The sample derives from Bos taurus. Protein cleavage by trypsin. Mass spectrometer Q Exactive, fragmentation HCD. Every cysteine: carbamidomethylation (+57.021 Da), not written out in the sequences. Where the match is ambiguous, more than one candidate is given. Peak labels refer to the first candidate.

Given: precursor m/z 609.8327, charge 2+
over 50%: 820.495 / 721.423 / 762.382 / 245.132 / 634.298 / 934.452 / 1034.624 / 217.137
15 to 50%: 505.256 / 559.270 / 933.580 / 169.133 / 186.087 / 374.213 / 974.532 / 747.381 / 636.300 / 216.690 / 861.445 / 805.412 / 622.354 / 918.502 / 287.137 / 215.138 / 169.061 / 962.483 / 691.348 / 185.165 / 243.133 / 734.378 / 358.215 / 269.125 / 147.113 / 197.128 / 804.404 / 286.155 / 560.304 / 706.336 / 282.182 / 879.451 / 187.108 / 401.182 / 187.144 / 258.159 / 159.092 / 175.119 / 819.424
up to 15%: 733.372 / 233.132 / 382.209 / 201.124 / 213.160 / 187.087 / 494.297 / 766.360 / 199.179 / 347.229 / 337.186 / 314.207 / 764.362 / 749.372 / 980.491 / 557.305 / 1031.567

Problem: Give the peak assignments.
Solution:
147.11 y1
560.30 y5
691.35 y6
762.38 y7
861.45 y8
974.53 y9
245.13 b2
358.22 b3
217.14 a2

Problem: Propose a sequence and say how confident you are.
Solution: LMLVAMANDLK - near certain, 99%
Further peaks fit a co-eluting peptide: GQTLVVQFTVK (2+, m/z 610.36): b2 186.09, b3 287.14, y3 347.23, y4 494.30, y5 622.35, y6 721.42, y7 820.50, y8 933.58, y9 1034.62